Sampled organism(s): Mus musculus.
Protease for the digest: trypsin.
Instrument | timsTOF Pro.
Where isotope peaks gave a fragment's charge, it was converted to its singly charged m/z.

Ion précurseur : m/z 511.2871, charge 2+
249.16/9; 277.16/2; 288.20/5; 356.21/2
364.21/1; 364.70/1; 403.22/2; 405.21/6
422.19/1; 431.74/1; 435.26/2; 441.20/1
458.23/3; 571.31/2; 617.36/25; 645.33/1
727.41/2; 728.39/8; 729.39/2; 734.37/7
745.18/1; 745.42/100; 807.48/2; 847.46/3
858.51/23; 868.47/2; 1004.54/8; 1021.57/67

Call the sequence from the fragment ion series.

Converting the precursor at m/z 511.2871 (2+) to neutral mass gives 1020.560 Da.

In the y series, reading runs from the C-terminus and begins at water plus a proton (19.018):
y2 288.20: +269.18 = tentatively L/I + R, order unknown
y3 403.22: +115.02 = D
y? 617.36: +214.14 = tentatively L/I + T, order unknown
y? 745.42: +128.06 = Q
y? 858.51: +113.09 = L/I
Remainder from the last y ion to MH+: 163.06 = Y

The b series is read from the N-terminus and starts from a proton (1.007):
b? 405.21: +404.20 = a gap, left open
b? 734.37: +329.16 = a gap, left open
b? 847.46: +113.09 = L/I
From: last b ion; to: whole peptide (MH+ - H2O); difference: 156.10 = R

Sequence with mass gaps: YLQ[214.14]DLR. Any L could be I.

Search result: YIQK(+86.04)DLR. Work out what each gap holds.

Gap 214.14 -> K(+86.04) (214.132)
Whole peptide: calculated 1020.560 Da, measured 1020.560.

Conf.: 0.90
Marked peaks:
288.20: y2
403.22: y3
617.36: y4
745.42: y5
858.51: y6
405.21: b3
734.37: b5
847.46: b6
727.41: y5-18
728.39: y5-17
364.21: y5-18^2+
364.70: y5-17^2+
249.16: a2
1021.57: precursor
458.23: int QK(+86.04)D
571.31: int IQK(+86.04)D